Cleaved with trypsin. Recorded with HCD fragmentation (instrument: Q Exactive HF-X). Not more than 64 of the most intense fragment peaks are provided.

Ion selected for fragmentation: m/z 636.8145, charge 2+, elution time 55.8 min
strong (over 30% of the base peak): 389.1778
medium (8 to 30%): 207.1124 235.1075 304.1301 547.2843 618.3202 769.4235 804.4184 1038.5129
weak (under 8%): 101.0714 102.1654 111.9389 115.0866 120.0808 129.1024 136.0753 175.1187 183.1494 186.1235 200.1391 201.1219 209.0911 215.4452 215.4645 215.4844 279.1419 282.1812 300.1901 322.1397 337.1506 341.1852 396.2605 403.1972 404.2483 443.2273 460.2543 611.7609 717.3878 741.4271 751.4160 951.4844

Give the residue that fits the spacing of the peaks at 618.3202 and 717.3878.
The gap equals 99.0676 and corresponds to valine (V), which has a residue mass of 99.0684.

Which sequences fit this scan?
1) SFSFSVASPTSR | 0.99

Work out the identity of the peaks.
175.1187 -> y1+, 460.2543 -> y4+, 547.2843 -> y5+, 618.3202 -> y6+, 717.3878 -> y7+, 804.4184 -> y8+, 951.4844 -> y9+, 1038.5129 -> y10+, 235.1075 -> b2+, 322.1397 -> b3+, 443.2273 -> y4-NH3+, 304.1301 -> b3-H2O+, 207.1124 -> a2+, 120.0808 -> immonium F

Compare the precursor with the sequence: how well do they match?
Against the calculated m/z of 636.8146, the error is -0.1 ppm.

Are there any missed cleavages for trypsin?
No.

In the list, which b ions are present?
b2 and b3.

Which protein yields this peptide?
Triacylglycerol lipase 4 (TGL4, P36165), residues 749 to 760.